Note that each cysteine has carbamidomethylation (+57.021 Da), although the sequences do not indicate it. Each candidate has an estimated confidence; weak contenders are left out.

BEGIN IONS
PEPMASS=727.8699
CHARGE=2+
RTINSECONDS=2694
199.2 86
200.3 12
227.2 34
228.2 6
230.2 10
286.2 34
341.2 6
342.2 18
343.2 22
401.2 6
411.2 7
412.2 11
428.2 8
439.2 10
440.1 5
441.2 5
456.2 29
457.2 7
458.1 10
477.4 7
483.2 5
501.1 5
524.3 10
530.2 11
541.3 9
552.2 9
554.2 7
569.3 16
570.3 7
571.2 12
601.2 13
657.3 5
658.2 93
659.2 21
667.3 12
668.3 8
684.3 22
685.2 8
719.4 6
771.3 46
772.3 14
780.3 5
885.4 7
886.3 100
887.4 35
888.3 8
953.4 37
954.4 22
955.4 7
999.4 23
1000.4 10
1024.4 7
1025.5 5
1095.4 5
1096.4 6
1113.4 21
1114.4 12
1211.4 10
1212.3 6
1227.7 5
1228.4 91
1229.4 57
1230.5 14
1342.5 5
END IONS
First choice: IIDNLDIGAEDTR[+10.0083]
Confidence: confident
Competing matches: none
Theoretical neutral mass: 1453.7288 Da
Error: -2.4 ppm
Explained intensity: 76%
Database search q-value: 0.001
Residues the ladder does not order: T12-R13
Annotated peaks:
199.2 → a2
227.2 → b2
286.2 → y2
342.2 → b3
401.2 → y3
428.2 → a4
439.2 → b4-17
456.2 → b4
457.2 → b4 M+1
530.2 → y4
541.3 → a5
552.2 → b5-17
569.3 → b5
570.3 → b5 M+1
601.2 → y5
658.2 → y6
659.2 → y6 M+1
667.3 → b6-17
684.3 → b6
685.2 → b6 M+1
771.3 → y7
772.3 → y7 M+1
780.3 → b7-17
886.3 → y8
887.4 → y8 M+1
999.4 → y9
1000.4 → y9 M+1
1095.4 → y10-18
1096.4 → y10-17
1113.4 → y10
1114.4 → y10 M+1
1211.4 → y11-17
1212.3 → y11-17 M+1
1228.4 → y11
1229.4 → y11 M+1

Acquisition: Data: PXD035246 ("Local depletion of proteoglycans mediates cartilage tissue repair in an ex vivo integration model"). In terms of species, the sample is from Sus scrofa domesticus. Porcine articular cartilage explants were injured (cut) or left uninjured and cultured to study how damaged cartilage surfaces integrate. Newly synthesized proteins were labelled by pulsed SILAC (heavy arginine and lysine for 7 days after a light pre-culture) and the integration tissue was analysed by proteomics. Sample conditions: material: articular cartilage explant; medium: SILAC DMEM with 10% dialyzed FBS, heavy arginine and lysine. The sample was digested using trypsin. Data were collected with HCD fragmentation on Orbitrap Fusion Lumos. Fragments were measured at unit resolution, so match them within 0.5 m/z.